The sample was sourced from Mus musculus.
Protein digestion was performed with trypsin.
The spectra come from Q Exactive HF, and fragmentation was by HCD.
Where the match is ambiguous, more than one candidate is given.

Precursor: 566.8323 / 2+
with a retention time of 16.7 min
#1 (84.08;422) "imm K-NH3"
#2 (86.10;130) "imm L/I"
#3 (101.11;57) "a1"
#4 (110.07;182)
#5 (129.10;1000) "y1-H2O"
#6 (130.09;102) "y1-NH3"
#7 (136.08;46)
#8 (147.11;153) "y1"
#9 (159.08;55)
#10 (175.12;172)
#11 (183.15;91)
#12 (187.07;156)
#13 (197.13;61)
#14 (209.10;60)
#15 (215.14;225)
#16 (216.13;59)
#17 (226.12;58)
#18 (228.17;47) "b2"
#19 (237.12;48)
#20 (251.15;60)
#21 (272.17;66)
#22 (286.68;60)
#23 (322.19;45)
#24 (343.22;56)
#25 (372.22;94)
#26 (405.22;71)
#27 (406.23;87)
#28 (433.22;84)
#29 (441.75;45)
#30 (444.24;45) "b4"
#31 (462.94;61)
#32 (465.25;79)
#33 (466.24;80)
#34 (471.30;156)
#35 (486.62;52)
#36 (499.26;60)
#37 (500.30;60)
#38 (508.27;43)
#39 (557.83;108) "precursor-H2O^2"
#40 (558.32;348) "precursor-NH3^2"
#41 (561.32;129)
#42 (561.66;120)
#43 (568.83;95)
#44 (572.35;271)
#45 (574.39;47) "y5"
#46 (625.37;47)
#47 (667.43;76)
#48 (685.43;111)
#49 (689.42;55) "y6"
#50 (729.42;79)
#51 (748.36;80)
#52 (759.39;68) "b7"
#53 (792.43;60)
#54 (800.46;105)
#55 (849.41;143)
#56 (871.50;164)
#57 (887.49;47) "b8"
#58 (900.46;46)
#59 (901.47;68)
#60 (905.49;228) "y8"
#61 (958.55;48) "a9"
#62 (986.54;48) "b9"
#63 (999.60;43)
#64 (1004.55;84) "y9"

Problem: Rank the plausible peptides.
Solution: {"KVTDDISKVK": 0.99}
Apparently also in the isolation window: ELAHIHKADITAKPR, 3+, precursor 567.33. Ions: 175.12 y1, 272.17 y2, 471.30 y4, 572.35 y5, 685.43 y6, 800.46 y7, 871.50 y8